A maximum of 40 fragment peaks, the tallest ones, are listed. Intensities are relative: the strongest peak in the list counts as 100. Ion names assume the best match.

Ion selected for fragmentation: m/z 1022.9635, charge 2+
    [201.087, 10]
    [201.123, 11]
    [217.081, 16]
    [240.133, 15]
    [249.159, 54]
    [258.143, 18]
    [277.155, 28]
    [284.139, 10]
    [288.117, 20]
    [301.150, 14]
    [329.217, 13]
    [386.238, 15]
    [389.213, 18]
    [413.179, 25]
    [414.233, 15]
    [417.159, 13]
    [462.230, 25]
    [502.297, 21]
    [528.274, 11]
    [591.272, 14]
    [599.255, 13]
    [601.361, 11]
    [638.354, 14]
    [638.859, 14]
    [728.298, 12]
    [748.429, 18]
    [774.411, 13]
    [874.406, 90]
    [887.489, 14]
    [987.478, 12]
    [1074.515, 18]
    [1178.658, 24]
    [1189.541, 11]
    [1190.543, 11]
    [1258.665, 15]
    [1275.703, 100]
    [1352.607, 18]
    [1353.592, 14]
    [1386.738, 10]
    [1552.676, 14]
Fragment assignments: 249.159 a2, 258.143 y2-H2O, 277.155 b2, 288.117 internal-SEA, 413.179 internal-PWE, 417.159 internal-SEAE, 462.230 y3, 591.272 y4, 599.255 internal-PWEW, 728.298 internal-PWEWE, 874.406 y6, 987.478 y7, 1074.515 y8, 1189.541 y9, 1190.543 y9 13C, 1352.607 y10, 1552.676 y12
Peptide matches:
1. YISEAEYDSLPWEWEK (confidence 0.99)
Precursor mass error: +1.1 ppm | Matched intensity: 49% | Bonds covered: 9 of 15 | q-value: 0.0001 | Neutral mass: 2043.912 Da | Residues the ladder does not order: Y1-I2, S3-E4, A5-E6, P11-W12, W14-K16

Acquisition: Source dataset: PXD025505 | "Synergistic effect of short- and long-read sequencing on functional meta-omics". Conditions of this sample: organism: human gut metagenome; material: feces; clinical group: healthy; extract: protein fraction from sequential DNA/RNA/protein extraction, in-gel tryptic digest. For digestion, trypsin was used. Acquisition instrument: Q Exactive HF.